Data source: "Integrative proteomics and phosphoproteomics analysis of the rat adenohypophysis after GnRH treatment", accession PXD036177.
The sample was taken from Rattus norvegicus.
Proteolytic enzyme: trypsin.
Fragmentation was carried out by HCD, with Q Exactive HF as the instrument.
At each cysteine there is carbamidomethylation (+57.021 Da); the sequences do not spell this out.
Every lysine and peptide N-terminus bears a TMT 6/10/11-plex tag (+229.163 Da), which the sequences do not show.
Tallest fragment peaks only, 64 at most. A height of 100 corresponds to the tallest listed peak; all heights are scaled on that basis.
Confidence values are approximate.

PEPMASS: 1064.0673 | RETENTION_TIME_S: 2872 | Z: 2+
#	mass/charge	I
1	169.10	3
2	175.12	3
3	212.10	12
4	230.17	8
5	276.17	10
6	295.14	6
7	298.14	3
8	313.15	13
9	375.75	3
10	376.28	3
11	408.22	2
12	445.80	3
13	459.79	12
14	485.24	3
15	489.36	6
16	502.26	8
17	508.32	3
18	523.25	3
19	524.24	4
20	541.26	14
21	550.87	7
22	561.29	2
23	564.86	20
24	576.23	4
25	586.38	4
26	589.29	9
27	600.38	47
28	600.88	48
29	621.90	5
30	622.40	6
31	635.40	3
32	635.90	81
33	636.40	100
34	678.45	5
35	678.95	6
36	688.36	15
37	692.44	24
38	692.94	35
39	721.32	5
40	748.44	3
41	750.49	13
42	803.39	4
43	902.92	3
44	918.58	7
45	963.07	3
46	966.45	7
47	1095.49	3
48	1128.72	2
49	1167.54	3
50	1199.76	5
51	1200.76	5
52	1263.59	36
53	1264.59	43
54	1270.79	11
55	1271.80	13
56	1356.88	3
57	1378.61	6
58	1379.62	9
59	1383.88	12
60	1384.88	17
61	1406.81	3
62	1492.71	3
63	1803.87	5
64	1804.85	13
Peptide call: EMACPYSVLVSGDIK
How sure: 90%
Also possible: n/a
Formula: C88[13C]8H157N19[15N]2O28S2; Theoretical neutral mass: 2126.1157 Da; Mass error: +2.0 ppm; Explained intensity: 4%; Observed mass: 2126.120 Da; Residues whose order the peaks leave open: E1-A3, P5-V8, L9-V10, S11-D13, I14-K15
Ions assigned: {"230.17": "cleaved tag", "489.36": "y2", "561.29": "b3", "721.32": "b4", "748.44": "y5", "1167.54": "b8", "1406.81": "y11"}
Probably mixed in: YKPAPLAALPNTLDPAEYDVSPETR/3 at m/z 1062.91, with y1 175.12, y2 276.17, y4 502.26, y5 589.29, y6 688.36, b2 750.49, y7 803.39, b4 918.58, y8 966.45, y9 1095.49, b6 1128.72, b7 1199.76, y11 1263.59, b8 1270.79, y12 1378.61, b9 1383.88